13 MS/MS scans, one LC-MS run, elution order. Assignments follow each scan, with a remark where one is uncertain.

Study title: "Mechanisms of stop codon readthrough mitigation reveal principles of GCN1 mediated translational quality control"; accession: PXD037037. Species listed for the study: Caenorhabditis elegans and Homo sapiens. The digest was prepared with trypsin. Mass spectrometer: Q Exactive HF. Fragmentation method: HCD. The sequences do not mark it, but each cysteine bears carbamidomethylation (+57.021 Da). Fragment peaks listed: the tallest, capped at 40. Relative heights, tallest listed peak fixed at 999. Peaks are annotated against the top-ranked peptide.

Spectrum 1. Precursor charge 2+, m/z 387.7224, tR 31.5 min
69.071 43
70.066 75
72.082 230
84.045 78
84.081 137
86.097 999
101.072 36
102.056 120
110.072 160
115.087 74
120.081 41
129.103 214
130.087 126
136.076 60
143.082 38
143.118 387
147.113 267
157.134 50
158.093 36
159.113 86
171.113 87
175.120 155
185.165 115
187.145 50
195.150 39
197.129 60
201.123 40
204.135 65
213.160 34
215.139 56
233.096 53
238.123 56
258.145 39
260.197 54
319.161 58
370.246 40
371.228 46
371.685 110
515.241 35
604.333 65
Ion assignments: no ion series assigned
Call: unknown

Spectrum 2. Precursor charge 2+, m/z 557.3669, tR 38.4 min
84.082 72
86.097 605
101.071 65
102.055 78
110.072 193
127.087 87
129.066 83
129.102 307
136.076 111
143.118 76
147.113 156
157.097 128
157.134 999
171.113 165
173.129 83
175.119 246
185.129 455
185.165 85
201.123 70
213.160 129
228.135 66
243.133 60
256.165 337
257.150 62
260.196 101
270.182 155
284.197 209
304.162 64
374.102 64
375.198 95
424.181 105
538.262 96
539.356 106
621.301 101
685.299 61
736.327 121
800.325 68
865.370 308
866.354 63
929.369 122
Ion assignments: no ion series assigned
Call: none found
Several fragments fit a peptide of similar m/z: AIEDM[Oxidation]YAER, 2+, precursor 557.25. Ions: y1 175.12, b2 185.13, y2 304.16, y3 375.20, y4 538.26, y5 685.30, y6 800.33, y7 929.37

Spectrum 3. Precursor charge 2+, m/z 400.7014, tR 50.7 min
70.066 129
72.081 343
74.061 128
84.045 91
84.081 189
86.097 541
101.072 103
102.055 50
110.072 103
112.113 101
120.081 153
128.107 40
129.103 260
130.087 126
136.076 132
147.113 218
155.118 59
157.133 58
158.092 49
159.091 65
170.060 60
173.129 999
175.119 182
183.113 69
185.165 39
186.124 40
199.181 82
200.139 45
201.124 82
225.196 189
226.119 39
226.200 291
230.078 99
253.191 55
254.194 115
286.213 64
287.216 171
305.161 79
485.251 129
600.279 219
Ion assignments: no ion series assigned
Call: no reliable match

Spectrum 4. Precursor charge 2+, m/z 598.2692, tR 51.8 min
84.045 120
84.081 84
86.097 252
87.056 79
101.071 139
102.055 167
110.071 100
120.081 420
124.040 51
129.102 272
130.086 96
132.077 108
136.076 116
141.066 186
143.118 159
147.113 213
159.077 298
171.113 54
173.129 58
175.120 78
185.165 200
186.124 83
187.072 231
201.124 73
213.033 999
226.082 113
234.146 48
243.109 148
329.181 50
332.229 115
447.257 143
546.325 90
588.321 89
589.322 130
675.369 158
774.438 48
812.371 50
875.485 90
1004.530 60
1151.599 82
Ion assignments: no ion series assigned
Call: unassigned

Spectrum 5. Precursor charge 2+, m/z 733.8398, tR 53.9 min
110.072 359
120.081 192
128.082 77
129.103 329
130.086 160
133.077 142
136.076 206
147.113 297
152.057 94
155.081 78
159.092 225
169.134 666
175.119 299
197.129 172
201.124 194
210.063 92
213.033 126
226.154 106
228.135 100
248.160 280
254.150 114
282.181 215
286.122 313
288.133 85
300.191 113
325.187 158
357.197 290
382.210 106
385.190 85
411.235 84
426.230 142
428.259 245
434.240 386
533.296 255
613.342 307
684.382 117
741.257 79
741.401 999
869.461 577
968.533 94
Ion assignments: no ion series assigned
Call: unknown

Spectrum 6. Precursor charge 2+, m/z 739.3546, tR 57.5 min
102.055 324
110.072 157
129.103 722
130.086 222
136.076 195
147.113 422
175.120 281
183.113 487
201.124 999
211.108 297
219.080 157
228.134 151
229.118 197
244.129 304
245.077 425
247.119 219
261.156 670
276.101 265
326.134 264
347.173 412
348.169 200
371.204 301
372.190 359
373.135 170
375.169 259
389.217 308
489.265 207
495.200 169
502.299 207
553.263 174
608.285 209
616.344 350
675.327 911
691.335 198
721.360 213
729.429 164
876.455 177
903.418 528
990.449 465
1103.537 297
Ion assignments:
* 175.12 = y1
* 691.34 = y7
* 903.42 = y9
* 990.45 = y10
* 1103.54 = y11
* 219.08 = b2
* 276.10 = b3
* 375.17 = b4
* 347.17 = a4
Call: MSGVISPDGSSSTPR (0.95)
Monoisotopic mass: 1476.6879 Da | Matched intensity: 22%
Probably mixed in: EVDEQM[Oxidation]LNIQNK, 2+, precursor 738.85. Ions: y1 147.11, b2 229.12, y2 261.16, y3 389.22, y4 502.30, y5 616.34, y6 729.43

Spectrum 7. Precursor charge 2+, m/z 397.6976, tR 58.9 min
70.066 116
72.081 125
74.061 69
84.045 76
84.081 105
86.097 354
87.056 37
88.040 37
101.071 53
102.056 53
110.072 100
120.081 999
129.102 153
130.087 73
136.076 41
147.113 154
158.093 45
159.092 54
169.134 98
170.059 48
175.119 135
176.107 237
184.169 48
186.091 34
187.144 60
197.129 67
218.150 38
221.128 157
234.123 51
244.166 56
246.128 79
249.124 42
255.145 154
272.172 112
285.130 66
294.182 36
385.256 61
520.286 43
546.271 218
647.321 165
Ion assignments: no ion series assigned
Call: unknown

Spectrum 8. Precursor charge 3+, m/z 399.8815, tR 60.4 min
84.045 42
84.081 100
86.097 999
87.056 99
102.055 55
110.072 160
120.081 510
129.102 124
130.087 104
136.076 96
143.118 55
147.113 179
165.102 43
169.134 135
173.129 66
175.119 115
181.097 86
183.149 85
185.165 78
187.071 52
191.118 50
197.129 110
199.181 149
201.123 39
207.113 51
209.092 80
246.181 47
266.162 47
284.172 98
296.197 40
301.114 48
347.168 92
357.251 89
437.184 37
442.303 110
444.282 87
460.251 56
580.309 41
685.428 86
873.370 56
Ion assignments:
* 147.11 = y1
* 284.17 = y2
* 129.10 = y1-H2O
* 130.09 = y1-NH3
* 266.16 = y2-H2O
* 183.15 = a2
* 169.13 = int. PV-CO
* 197.13 = int. PV
* 84.05 = imm(E-H2O)
* 84.08 = imm(K-NH3)
* 86.10 = imm(L/I)
* 102.06 = imm(E)
* 110.07 = imm(H)
* 120.08 = imm(F)
Call: LPVAEEFQHK (0.50) or SIHSNQSSPIK (0.25)
The fragments do not clearly separate these candidates.

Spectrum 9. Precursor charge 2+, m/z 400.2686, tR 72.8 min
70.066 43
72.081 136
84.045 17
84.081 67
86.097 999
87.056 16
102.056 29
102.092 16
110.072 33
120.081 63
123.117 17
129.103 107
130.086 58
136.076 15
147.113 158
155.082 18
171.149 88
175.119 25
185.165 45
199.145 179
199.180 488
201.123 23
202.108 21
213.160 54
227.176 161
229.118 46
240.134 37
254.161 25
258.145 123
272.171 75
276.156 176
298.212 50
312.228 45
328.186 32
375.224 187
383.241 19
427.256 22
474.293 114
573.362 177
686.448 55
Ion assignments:
* 147.11 = y1
* 276.16 = y2
* 375.22 = y3
* 474.29 = y4
* 573.36 = y5
* 686.45 = y6
* 227.18 = b2
* 129.10 = y1-H2O
* 130.09 = y1-NH3
* 258.15 = y2-H2O
* 199.18 = a2
* 171.15 = int. VV-CO
* 185.17 = int. LV-CO
* 199.15 = int. VV
* 201.12 = int. VE-CO
* 213.16 = int. LV
* 229.12 = int. VE
* 298.21 = int. VVV
* 312.23 = int. LVV
* 328.19 = int. VVE
* 427.26 = int. VVVE
* 72.08 = imm(V)
* 84.05 = imm(E-H2O)
* 84.08 = imm(K-NH3)
* 86.10 = imm(L/I)
* 102.06 = imm(E)
Call: LLVVVEK (0.98)
Monoisotopic mass: 798.5215 Da | Matched intensity: 90%

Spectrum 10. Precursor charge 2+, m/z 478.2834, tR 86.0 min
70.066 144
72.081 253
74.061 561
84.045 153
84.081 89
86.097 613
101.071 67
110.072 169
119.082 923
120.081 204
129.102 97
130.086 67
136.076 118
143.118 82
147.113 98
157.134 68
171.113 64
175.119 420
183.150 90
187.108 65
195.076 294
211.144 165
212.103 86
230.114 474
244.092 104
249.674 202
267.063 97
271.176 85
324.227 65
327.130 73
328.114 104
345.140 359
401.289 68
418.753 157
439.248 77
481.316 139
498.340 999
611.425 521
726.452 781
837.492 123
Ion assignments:
* 175.12 = y1
* 401.29 = y3
* 498.34 = y4
* 249.67 = y4^2
* 611.43 = y5
* 726.45 = y6
* 230.11 = b2
* 345.14 = b3
* 271.18 = y2-NH3
* 481.32 = y4-NH3
* 837.49 = y7-NH3
* 418.75 = y7-H2O^2
* 212.10 = b2-H2O
* 327.13 = b3-H2O
* 328.11 = b3-NH3
* 74.06 = a1
* 183.15 = int. LP-CO
* 211.14 = int. LP
* 244.09 = int. QD
* 324.23 = int. LPL
* 70.07 = imm(P)
* 84.05 = imm(Q-NH3)
* 86.10 = imm(L/I)
* 101.07 = imm(Q)
Call: TQDLPLIR (0.80)

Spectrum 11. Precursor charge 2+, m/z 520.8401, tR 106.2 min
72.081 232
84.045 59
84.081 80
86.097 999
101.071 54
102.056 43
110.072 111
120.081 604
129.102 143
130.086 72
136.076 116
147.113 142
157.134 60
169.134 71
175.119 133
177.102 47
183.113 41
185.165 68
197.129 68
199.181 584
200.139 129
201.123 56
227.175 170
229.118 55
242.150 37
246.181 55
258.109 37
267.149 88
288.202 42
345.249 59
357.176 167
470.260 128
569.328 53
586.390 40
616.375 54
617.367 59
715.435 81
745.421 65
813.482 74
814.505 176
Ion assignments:
* 147.11 = y1
* 246.18 = y2
* 345.25 = y3
* 586.39 = y5
* 715.44 = y6
* 814.51 = y7
* 227.18 = b2
* 129.10 = y1-H2O
* 130.09 = y1-NH3
* 199.18 = a2
* 201.12 = int. VE-CO
* 229.12 = int. VE
* 242.15 = int. QI
* 258.11 = int. EQ
* 357.18 = int. VEQ
* 470.26 = int. IVEQ
* 72.08 = imm(V)
* 84.05 = imm(E-H2O)
* 84.08 = imm(K-NH3)
* 86.10 = imm(L/I)
* 101.07 = imm(Q)
* 102.06 = imm(E)
Call: LIVEQIVVK (0.95)
Monoisotopic mass: 1039.6641 Da | Matched intensity: 65%

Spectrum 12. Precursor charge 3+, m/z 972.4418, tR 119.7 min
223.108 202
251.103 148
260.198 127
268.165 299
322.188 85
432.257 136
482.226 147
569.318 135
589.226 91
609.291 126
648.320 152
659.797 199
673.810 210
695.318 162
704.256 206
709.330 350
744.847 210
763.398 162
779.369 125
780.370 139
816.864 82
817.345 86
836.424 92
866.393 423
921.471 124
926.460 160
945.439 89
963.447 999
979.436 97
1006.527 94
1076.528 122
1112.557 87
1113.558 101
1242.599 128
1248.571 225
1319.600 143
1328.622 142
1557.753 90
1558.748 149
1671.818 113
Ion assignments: no ion series assigned
Call: no peptide assigned

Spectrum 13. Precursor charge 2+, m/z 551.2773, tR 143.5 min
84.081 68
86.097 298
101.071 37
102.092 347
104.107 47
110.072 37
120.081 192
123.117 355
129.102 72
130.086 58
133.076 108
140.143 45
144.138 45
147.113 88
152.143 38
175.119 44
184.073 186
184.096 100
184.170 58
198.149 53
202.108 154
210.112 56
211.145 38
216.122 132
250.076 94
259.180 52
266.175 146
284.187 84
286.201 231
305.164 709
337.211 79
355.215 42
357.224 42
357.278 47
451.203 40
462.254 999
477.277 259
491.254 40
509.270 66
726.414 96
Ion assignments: no ion series assigned
Call: none found